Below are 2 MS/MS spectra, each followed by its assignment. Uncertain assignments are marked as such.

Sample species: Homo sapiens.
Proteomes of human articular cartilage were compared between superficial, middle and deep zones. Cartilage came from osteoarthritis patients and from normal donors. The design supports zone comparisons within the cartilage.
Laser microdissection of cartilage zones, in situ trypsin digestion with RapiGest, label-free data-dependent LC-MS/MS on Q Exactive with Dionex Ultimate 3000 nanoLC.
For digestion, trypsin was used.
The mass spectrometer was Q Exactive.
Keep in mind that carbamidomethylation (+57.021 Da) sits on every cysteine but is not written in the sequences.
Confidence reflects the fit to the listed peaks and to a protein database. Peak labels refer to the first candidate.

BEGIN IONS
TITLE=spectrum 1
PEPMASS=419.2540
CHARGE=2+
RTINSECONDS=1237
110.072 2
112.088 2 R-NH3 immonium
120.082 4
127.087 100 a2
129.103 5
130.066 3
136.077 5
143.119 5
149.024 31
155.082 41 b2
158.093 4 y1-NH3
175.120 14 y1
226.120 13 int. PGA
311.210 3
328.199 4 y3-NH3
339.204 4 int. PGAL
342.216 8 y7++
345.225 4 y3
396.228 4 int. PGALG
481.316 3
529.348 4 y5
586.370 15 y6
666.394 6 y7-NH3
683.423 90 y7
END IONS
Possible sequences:
- GPPGALGLR - 99%

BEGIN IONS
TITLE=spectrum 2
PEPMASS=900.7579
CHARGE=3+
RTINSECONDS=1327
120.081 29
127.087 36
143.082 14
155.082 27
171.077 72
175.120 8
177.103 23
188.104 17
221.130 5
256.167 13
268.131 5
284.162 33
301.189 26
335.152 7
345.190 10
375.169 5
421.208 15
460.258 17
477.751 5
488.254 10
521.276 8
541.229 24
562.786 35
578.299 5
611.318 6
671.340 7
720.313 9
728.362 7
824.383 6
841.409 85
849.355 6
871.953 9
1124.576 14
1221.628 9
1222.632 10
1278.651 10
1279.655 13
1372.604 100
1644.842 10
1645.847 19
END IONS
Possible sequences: none found